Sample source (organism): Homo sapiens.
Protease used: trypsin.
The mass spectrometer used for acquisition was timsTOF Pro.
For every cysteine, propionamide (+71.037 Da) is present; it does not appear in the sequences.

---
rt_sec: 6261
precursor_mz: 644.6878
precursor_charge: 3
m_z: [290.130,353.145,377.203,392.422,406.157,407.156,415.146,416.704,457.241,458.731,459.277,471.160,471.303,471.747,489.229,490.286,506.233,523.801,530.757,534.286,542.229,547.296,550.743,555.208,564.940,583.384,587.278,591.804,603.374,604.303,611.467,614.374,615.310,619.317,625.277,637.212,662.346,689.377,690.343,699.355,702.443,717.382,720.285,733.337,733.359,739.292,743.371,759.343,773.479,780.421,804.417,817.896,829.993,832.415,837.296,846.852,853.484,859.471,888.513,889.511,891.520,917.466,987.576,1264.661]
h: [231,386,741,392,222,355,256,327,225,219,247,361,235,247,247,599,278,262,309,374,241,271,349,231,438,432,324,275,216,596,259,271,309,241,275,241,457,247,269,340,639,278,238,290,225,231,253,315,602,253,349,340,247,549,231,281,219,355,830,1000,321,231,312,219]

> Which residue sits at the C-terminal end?
It is lysine (K).

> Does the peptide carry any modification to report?
No, nothing to report.

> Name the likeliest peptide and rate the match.
VFEEVLDLVDAVILTEK
Assignment confidence: very high

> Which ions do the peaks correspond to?
y3 (377.203), y4 (490.286), y5 (603.374), b5 (604.303), y6 (702.443), b6 (717.382), y7 (773.479), a7 (804.417), b7 (832.415), y8 (888.513), y9 (987.576)